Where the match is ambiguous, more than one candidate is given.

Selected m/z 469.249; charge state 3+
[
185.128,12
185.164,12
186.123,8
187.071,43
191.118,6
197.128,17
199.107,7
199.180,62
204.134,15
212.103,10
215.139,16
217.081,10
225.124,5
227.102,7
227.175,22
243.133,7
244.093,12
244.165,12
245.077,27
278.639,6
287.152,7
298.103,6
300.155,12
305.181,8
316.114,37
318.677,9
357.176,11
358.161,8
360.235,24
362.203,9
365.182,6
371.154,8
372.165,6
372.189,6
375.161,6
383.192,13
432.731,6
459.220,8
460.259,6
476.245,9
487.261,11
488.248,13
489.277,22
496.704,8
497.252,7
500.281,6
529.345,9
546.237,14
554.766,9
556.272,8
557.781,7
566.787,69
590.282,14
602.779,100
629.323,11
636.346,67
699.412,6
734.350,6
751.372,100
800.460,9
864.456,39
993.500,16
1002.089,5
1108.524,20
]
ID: ILADEIDFEGKR
Estimated confidence: 99%
Modifications: none | Elemental formula: C62H100N16O21 | Theoretical neutral mass: 1404.7249 Da | Share of listed intensity explained: 45% | Bond coverage: 8 of 11 | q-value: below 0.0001 | Protein: ABC transporter, ATP-binding protein (CT0375, Q8KFF2) | Species: Chlorobaculum tepidum | Measured neutral mass: 1404.725 Da | Order not shown by the fragments: G10-R12
Assignments: 199.180 [a2], 227.175 [b2], 298.103 [internal-ADE-H2O], 300.155 [internal-LAD], 316.114 [internal-ADE], 318.677 [y5^2], 358.161 [internal-DEI], 360.235 [y3], 432.731 [y7^2], 488.248 [y8-H2O^2], 489.277 [y4], 497.252 [y8^2], 554.766 [y9^2], 590.282 [y10^2], 636.346 [y5], 734.350 [y6-NH3], 751.372 [y6], 864.456 [y7], 993.500 [y8], 1108.524 [y9]

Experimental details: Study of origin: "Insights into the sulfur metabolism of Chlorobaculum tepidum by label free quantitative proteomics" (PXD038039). The sample was taken from Chlorobaculum tepidum TLS. The sample: material: whole cell lysate; time: 40 hours post incubation. Digestion protease: trypsin. These are HCD spectra.